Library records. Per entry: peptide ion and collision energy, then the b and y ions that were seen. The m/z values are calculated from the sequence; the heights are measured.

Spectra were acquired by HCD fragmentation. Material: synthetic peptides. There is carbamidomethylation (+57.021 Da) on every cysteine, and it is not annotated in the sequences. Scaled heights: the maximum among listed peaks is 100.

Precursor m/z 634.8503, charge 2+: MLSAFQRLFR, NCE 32
	175.119(100%) y(1)
	245.132(50%) b(2)
	1094.582(33%) b(9)
	332.164(17%) b(3)

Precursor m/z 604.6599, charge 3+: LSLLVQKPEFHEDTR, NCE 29
	276.167(100%) y(2)
	1030.459(75%) y(8)
	693.344(74%) y(11)++
	749.886(62%) y(12)++
	201.123(38%) b(2)
	579.781(35%) y(9)++
	314.207(34%) b(3)
	849.944(34%) y(14)++
	806.428(32%) y(13)++
	643.810(24%) y(10)++
	515.733(22%) y(8)++
	427.292(13%) b(4)
	520.236(13%) y(4)
	768.906(13%) b(13)++
	657.295(12%) y(5)
	402.685(11%) y(6)++
	1158.554(10%) y(9)
	329.151(8%) y(5)++
	804.363(6%) y(6)
	391.194(5%) y(3)
	175.119(4%) y(1)
	1286.612(4%) y(10)
	526.360(3%) b(5)
	933.406(3%) y(7)
	1008.609(2%) b(9)
	654.419(1%) b(6)
	711.393(1%) b(12)++
	1155.677(1%) b(10)

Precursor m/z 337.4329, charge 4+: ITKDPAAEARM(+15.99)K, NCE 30
	445.232(100%) y(8)++
	502.745(33%) y(9)++
	721.366(33%) y(6)
	361.187(32%) y(6)++
	521.286(31%) y(4)
	650.329(26%) y(5)
	792.403(22%) y(7)
	396.705(20%) y(7)++
	261.147(19%) y(4)++
	458.261(11%) b(4)
	325.668(9%) y(5)++
	229.634(8%) b(4)++
	378.197(8%) y(10)+++
	411.880(8%) y(11)+++
	450.249(6%) y(3)
	147.113(5%) y(1)
	294.148(4%) y(2)
	297.157(4%) y(8)+++
	889.456(4%) y(8)
	215.139(3%) b(2)
	566.793(3%) y(10)++
	278.160(2%) b(5)++
	343.234(2%) b(3)
	555.314(2%) b(5)

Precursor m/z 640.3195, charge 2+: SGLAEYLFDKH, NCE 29
	156.077(100%) y(1)
	258.145(96%) b(3)
	1022.494(55%) y(8)
	822.414(50%) y(6)
	951.457(48%) y(7)
	659.351(36%) y(5)
	511.751(34%) y(8)++
	546.267(31%) y(4)
	284.172(30%) y(2)
	329.182(29%) b(4)
	458.225(20%) b(5)
	399.199(17%) y(3)
	568.293(16%) y(9)++
	621.288(12%) b(6)
	596.803(10%) y(10)++
	145.061(9%) b(2)
	476.232(6%) y(7)++
	734.372(6%) b(7)
	411.711(4%) y(6)++
	996.467(4%) b(9)

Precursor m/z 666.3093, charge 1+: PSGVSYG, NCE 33
	242.114(100%) b(3)
	341.182(80%) b(4)
	428.214(38%) b(5)
	185.092(31%) b(2)
	239.103(21%) y(2)
	326.135(18%) y(3)
	591.277(8%) b(6)
	482.225(3%) y(5)
	569.257(3%) y(6)

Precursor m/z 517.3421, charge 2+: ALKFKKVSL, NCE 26
	425.281(100%) y(7)++
	721.461(62%) y(6)
	451.795(36%) b(8)++
	849.556(34%) y(7)
	219.134(33%) y(2)
	481.823(26%) y(8)++
	815.550(26%) b(7)
	408.279(20%) b(7)++
	574.392(17%) y(5)
	185.128(12%) b(2)
	446.297(12%) y(4)
	460.292(12%) b(4)
	716.482(10%) b(6)
	132.102(7%) y(1)
	313.223(6%) b(3)
	588.387(5%) b(5)
	318.202(4%) y(3)

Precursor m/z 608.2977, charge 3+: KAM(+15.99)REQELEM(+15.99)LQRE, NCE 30
	847.895(100%) y(13)++
	566.277(67%) b(9)++
	821.382(67%) y(6)
	501.755(56%) b(8)++
	545.304(56%) y(4)
	692.340(56%) y(5)
	432.220(44%) y(3)
	445.213(44%) b(7)++
	148.060(22%) y(1)
	304.162(22%) y(2)
	639.794(22%) b(10)++
	812.377(22%) y(12)++
	934.466(22%) y(7)
	380.692(11%) b(6)++
	696.336(11%) b(11)++
	760.377(11%) b(6)

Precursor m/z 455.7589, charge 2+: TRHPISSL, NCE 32
	395.215(100%) b(3)
	605.352(30%) b(5)
	346.696(21%) b(6)++
	219.134(20%) y(2)
	132.102(17%) y(1)
	258.156(16%) b(2)
	110.071(12%) H immonium
	303.180(10%) b(5)++
	246.638(9%) b(4)++
	692.384(9%) b(6)
	516.303(8%) y(5)
	306.166(6%) y(3)
	492.268(6%) b(4)
	779.416(6%) b(7)
	390.212(5%) b(7)++

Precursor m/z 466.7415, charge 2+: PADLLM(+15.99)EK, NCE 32
	835.423(100%) y(7)
	764.386(82%) y(6)
	284.124(74%) b(3)
	169.097(67%) b(2)
	423.191(49%) y(3)
	536.275(41%) y(4)
	649.359(35%) y(5)
	147.113(29%) y(1)
	397.208(23%) b(4)
	276.155(22%) y(2)
	510.292(11%) b(5)
	657.328(2%) b(6)
	786.370(2%) b(7)
	325.183(1%) y(5)++

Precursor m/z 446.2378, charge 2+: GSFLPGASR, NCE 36
	487.262(100%) y(5)
	244.135(12%) y(5)++
	390.210(12%) y(4)
	175.119(9%) y(1)
	600.346(8%) y(6)
	292.129(4%) b(3)
	747.415(3%) y(7)
	262.151(2%) y(2)
	145.061(1%) b(2)
	333.188(1%) y(3)

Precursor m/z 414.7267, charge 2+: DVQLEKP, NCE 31
	116.071(100%) y(1)
	244.166(61%) y(2)
	215.103(50%) b(2)
	343.161(36%) b(3)
	486.292(29%) y(4)
	614.351(29%) y(5)
	373.208(18%) y(3)
	456.245(7%) b(4)

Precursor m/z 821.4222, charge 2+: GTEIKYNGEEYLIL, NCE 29
	1121.511(100%) b(10)
	1284.574(72%) b(11)
	1397.658(48%) b(12)
	245.186(42%) y(2)
	561.259(26%) b(10)++
	992.468(16%) b(9)
	642.791(14%) b(11)++
	288.119(12%) b(3)
	401.203(10%) b(4)
	692.361(10%) b(6)
	806.404(10%) b(7)
	496.738(8%) b(9)++
	159.076(5%) b(2)
	132.102(3%) y(1)
	529.298(3%) b(5)
	699.333(3%) b(12)++
	863.426(3%) b(8)
	755.875(2%) b(13)++

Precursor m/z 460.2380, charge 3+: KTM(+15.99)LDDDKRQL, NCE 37
	544.357(100%) y(4)
	330.195(89%) y(5)++
	416.262(86%) y(3)
	889.437(66%) y(7)
	1002.521(43%) y(8)
	272.682(41%) y(4)++
	501.764(38%) y(8)++
	445.222(36%) y(7)++
	659.383(34%) y(5)
	774.410(34%) y(6)
	387.709(27%) y(6)++
	377.185(16%) b(3)
	132.102(14%) y(1)
	575.282(12%) y(9)++
	625.806(12%) y(10)++
	720.323(11%) b(6)
	490.269(8%) b(4)
	605.296(8%) b(5)
	230.150(7%) b(2)
	260.160(5%) y(2)
	560.277(5%) b(9)++
	189.096(3%) b(3)++
	835.350(3%) b(7)

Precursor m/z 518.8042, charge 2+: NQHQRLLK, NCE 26
	445.751(100%) b(7)++
	794.500(80%) y(6)
	397.753(70%) y(6)++
	389.209(61%) b(6)++
	890.495(50%) b(7)
	147.113(44%) y(1)
	657.441(34%) y(5)
	243.109(29%) b(2)
	777.411(25%) b(6)
	260.197(21%) y(2)
	380.168(11%) b(3)
	461.783(11%) y(7)++
	529.382(10%) y(4)
	332.667(6%) b(5)++